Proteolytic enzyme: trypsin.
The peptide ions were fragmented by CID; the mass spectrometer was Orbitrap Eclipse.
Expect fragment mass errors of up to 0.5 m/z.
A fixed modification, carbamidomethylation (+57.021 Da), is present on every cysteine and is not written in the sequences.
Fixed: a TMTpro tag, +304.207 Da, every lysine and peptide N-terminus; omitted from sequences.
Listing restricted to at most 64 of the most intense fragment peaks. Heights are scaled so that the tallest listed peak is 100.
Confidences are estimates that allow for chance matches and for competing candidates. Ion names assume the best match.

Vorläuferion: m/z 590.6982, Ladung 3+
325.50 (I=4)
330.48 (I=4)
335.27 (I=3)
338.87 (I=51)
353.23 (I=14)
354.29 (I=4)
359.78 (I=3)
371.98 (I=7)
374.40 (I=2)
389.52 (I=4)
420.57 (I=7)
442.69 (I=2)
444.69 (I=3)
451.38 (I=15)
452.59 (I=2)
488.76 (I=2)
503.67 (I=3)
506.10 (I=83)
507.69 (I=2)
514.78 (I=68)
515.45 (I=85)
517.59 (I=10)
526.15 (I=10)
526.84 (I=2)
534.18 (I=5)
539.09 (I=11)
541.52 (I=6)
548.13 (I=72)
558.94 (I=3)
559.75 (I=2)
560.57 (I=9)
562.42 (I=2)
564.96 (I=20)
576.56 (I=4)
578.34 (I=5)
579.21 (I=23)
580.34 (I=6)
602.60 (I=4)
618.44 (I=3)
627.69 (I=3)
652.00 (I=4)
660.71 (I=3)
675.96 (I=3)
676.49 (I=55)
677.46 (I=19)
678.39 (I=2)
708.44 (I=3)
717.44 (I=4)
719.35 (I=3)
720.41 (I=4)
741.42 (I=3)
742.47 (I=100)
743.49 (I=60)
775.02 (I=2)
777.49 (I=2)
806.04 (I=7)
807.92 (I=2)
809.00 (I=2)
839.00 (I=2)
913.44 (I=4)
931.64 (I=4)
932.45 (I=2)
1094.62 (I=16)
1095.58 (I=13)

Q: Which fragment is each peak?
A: y1 +K = 451.38; y3 +PQ = 676.49; y3++ = 338.87; y4 +T = 777.49; y6 +PG = 931.64; y7++ +P = 514.78; b4 = 742.47; b8 = 1094.62; b8++ = 548.13; y2-NH3 = 562.42; b8-H2O++ = 539.09; y8++ or y2 = 579.21; y3 iso1 = 677.46; b4 iso1 = 743.49; y6 iso1 = 932.45; b8 iso1 = 1095.58

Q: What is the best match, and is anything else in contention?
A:
- VLPQPPGTPQK, probability 99%

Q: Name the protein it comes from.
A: Cyclic nucleotide-gated channel beta-1 (Cngb1, E1AZ71), residues 8 to 18.

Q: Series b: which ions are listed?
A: b4 and b8.

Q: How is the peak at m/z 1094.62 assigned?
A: m/z 1094.62 corresponds to b8, i.e. the first 8 residues (VLPQPPGT), charge 1+.